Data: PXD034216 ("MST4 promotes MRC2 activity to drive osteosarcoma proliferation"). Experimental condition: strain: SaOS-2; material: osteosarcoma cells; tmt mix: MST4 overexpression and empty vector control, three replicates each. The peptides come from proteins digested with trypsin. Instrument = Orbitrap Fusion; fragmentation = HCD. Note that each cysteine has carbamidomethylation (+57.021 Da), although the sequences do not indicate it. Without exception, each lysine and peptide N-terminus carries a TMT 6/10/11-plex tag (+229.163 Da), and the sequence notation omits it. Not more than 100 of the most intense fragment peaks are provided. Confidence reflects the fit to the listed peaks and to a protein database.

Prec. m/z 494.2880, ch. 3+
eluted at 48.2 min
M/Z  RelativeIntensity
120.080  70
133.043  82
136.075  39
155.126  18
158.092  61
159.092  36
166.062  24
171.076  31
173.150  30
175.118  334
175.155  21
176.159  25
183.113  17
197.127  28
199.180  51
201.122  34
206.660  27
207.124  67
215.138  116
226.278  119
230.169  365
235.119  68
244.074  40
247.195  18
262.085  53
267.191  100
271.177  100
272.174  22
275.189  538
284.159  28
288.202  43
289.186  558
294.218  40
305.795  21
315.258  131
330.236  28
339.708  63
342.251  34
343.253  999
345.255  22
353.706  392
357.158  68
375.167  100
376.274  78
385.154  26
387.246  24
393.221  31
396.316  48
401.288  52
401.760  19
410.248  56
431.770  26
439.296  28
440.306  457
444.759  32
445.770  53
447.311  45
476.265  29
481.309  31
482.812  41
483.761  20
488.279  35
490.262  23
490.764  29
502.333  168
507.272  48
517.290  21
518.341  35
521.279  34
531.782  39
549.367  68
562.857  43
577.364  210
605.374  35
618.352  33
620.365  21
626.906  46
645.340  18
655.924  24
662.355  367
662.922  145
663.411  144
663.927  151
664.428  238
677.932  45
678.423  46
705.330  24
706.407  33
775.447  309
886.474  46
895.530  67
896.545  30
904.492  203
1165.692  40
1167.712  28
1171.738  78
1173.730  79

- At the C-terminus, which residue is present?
  That is arginine (R).

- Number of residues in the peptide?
  Length: 10 residues.

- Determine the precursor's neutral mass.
  1479.842 Da, where the mass equals 3 times (m/z − 1.00728).

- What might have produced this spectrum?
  {"LPHELCTLIR": 0.99}

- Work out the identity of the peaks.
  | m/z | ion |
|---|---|
| 133.043 | imm(C(cam)) |
| 158.092 | y1-NH3 |
| 175.118 | y1 |
| 197.127 | int. TL-H2O |
| 207.124 | int. PH-CO |
| 215.138 | int. TL |
| 230.169 | tag ion |
| 235.119 | int. PH |
| 244.074 | int. CT-H2O |
| 262.085 | int. CT |
| 271.177 | y2-NH3 |
| 288.202 | y2 |
| 289.186 | b3^2 |
| 315.258 | a1 |
| 343.253 | b1 |
| 353.706 | b4^2 |
| 357.158 | int. LCT-H2O |
| 375.167 | int. LCT |
| 401.288 | y3 |
| 410.248 | b5^2 |
| 440.306 | b2 |
| 488.279 | prec-H2O^3 |
| 490.262 | b6^2 |
| 502.333 | y4 |
| 521.279 | y8^2 |
| 531.782 | b7-H2O^2 |
| 549.367 | a3 |
| 577.364 | b3 |
| 645.340 | y5-NH3 |
| 706.407 | b4 |
| 775.447 | y6 |
| 886.474 | y7-H2O |
| 904.492 | y7 |

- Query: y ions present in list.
  y1, y2, y3, y4, y6, y7 and y8.